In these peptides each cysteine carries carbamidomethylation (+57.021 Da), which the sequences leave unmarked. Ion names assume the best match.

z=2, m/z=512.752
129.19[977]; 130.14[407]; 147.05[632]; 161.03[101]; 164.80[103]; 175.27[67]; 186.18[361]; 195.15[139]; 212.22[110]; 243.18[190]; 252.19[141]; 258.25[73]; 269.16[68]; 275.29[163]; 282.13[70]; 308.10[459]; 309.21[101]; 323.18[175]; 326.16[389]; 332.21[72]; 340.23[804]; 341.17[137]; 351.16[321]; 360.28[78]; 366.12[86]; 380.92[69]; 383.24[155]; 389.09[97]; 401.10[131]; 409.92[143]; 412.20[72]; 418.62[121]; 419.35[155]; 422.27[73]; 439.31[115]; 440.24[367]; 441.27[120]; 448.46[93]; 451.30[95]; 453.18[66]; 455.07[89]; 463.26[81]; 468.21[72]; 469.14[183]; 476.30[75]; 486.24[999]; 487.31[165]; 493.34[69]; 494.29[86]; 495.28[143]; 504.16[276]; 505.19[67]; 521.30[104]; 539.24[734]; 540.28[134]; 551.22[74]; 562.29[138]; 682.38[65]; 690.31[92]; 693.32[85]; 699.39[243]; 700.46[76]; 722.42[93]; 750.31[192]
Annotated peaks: y1 +Q at 147.05; y2 +K at 275.29; y3 +G at 332.21; y4 +G at 389.09; y5 +P at 486.24; y8 +GGV at 699.39; b3 +GMH at 326.16; b4 +G at 383.24; b5 +G at 440.24; b6 +V at 539.24; b8 +PG at 693.32; b9 +G at 750.31; y2-NH3 at 258.25; y5-H2O at 468.21; y8-NH3 at 682.38; b3-H2O at 308.10; b5-H2O at 422.27; b6-H2O at 521.30; a2 at 161.03; a5 at 412.20; b5 iso1 at 441.27; y5 iso1 at 487.31; b6 iso1 at 540.28; y8 iso1 at 700.46
Plausible peptides:
1. GMHGGVPGGKQ, probability 99%
Modified residues: none
Calculated monoisotopic mass: 1023.4920 Da
Bonds covered: 8 of 10
From protein: Extracellular glycoprotein lacritin (LACRT, Q9GZZ8)
Organism: Homo sapiens

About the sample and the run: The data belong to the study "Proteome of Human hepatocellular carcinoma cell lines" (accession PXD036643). Organism: Homo sapiens. Proteolysis: trypsin. The mass spectrometer used was Q Exactive HF, with HCD as the fragmentation method. Fragment m/z values are accurate only to about 0.5.